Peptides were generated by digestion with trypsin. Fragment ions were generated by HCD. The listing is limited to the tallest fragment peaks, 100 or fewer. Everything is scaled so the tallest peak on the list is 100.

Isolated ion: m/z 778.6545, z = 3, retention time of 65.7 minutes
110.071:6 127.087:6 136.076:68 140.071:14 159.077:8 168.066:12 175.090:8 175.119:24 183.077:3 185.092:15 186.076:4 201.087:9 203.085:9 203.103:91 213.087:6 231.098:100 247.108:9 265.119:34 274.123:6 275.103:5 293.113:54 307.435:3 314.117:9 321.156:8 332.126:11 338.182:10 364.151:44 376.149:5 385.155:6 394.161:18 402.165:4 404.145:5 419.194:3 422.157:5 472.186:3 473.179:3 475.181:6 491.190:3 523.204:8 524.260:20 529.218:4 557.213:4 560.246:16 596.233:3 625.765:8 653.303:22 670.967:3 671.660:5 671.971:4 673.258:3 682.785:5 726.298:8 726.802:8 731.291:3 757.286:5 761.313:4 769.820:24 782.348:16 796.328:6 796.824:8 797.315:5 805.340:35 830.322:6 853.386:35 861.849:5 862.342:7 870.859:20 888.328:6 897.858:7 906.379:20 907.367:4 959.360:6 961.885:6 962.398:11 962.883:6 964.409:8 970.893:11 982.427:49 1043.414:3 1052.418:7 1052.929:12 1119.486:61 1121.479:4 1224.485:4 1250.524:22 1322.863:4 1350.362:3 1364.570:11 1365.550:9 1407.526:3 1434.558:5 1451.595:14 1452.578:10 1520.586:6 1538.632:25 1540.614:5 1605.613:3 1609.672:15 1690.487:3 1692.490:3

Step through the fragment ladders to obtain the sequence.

Precursor record: m/z 778.6545 | charge 3+ | neutral mass 2332.942 Da.

y ladder as read from the C-terminus, with water plus a proton (19.018) as the base:
y1 175.119: +156.101 = R
y2 338.182: +163.063 = Y
y3 524.260: +186.078 = W
y4 653.303: +129.043 = E
y5 782.348: +129.045 = E
y6 853.386: +71.038 = A
y7 982.427: +129.041 = E
y8 1119.486: +137.059 = H
y9 1250.524: +131.038 = M
y10 1364.570: +114.046 = N
y11 1451.595: +87.025 = S
y12 1538.632: +87.037 = S
y13 1609.672: +71.040 = A
Intact peptide (MH+) less the final y ion: 724.28 = an unread stretch

The b-ion series, read from the N-terminus, with a start of 1.007 (one proton):
b2 231.098: +230.091 = possibly E + T, or M + V (order not shown)
b3 394.161: +163.063 = Y
b4 523.204: +129.043 = E

Across the two ladders, b 523.204 to the complement of y 1609.672: 202.08 = possibly A + M, or T + T (order not shown)

Sequence with mass gaps: <gap 230.091>YE<gap 202.08>ASSNMHEAEEWYR.

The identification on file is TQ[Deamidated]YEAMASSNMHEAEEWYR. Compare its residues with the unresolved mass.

- TQ[Deamidated]: calculated 230.090, observed 230.091
- AM: calculated 202.078, observed 202.08
Calculated mass 2332.936 Da; observed 2332.942 Da.

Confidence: firm
Explained peaks:
b2: 231.098
a2: 203.103
imm Y: 136.076
y8: 1119.486
Q[Deamidated]Y internal: 293.113
y7: 982.427
YEA internal: 364.151
y6: 853.386
y13^2: 805.340
Q[Deamidated]Y-28 internal: 265.119
y12: 1538.632
y12^2: 769.820
y1: 175.119
y9: 1250.524
y4: 653.303
y15^2: 906.379
y3: 524.260
y14^2: 870.859
b3: 394.161
y8^2: 560.246
y5: 782.348
y13: 1609.672
y11: 1451.595
y10: 1364.570
y16^2: 970.893
EAM internal: 332.126
y2: 338.182
EAM-18 internal: 314.117
EA internal: 201.087
AM internal: 203.085
y11^2 13C: 726.802
y13-17^2: 796.824
b4: 523.204
y7-18: 964.409
AM-28 internal: 175.090
y9^2: 625.765
y2-17: 321.156
y11^2: 726.298
AS internal: 159.077
y15-17^2: 897.858
y14-17^2: 862.342
b2-18: 213.087
imm H: 110.071
AMA internal: 274.123
y16-18^2: 961.885
y10^2: 682.785
y14-18^2: 861.849
Q[Deamidated]YE internal: 422.157
Q[Deamidated]YE-18 internal: 404.145
b3-18: 376.149
y12-17^2: 761.313
EA-18 internal: 183.077